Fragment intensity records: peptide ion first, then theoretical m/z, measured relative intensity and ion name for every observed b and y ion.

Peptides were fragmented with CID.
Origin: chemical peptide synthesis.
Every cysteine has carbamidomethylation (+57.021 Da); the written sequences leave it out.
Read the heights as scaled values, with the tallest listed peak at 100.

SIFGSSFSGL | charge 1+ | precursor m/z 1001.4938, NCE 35
405.213(3) <b4>
423.224(4) <y4>
492.245(6) <b5>
510.256(7) <y5>
579.277(8) <b6>
597.288(7) <y6>
654.309(35) <y7>
726.346(12) <b7>
801.378(100) <y8>
813.378(19) <b8>
870.399(27) <b9>
914.462(1) <y9>

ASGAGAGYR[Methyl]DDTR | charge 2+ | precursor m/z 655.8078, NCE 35
276.167(54) <y2>
391.194(3) <y3>
576.773(1) <y11 2+>
620.289(1) <y12 2+>
920.422(8) <b10>
1035.449(100) <b11>
1136.497(1) <b12>

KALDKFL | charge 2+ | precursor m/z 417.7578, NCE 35
132.102(6) <y1>
200.139(10) <b2>
214.629(6) <b4 2+>
279.170(39) <y2>
313.223(13) <b3>
318.192(3) <y5 2+>
352.211(55) <b6 2+>
353.710(55) <y6 2+>
407.265(23) <y3>
428.250(29) <b4>
522.292(13) <y4>
556.345(42) <b5>
635.376(52) <y5>
703.414(13) <b6>
706.413(100) <y6>

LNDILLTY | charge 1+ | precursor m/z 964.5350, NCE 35
343.161(14) <b3>
456.245(27) <b4>
509.297(2) <y4>
569.329(47) <b5>
682.413(77) <b6>
737.408(3) <y6>
783.461(74) <b7>
851.451(100) <y7>

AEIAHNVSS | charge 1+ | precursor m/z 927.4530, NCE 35
406.193(2) <y4>
522.267(16) <b5>
543.252(14) <y5>
614.289(9) <y6>
636.310(38) <b6>
727.373(10) <y7>
735.378(100) <b7>
822.410(30) <b8>

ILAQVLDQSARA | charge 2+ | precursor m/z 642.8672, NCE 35
227.175(14) <b2>
246.156(11) <y2>
298.213(7) <b3>
317.193(10) <y3>
324.159(1) <y6 2+>
380.701(2) <y7 2+>
404.225(23) <y4>
426.271(14) <b4>
430.235(1) <y8 2+>
494.265(6) <y9 2+>
525.340(40) <b5>
529.783(25) <y10 2+>
532.284(35) <y5>
586.325(9) <y11 2+>
598.343(81) <b11 2+>
647.311(9) <y6>
753.451(15) <b7>
760.395(100) <y7>
859.463(48) <y8>
881.509(17) <b8>
968.541(7) <b9>
987.522(20) <y9>
1039.578(10) <b10>
1058.559(46) <y10>
1171.643(2) <y11>

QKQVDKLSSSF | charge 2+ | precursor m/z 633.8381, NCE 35
385.219(50) <b3>
551.299(75) <b10 2+>
569.809(25) <y10 2+>
599.315(25) <b5>
668.361(100) <y6>
783.388(75) <y7>
882.457(50) <y8>
1010.515(75) <y9>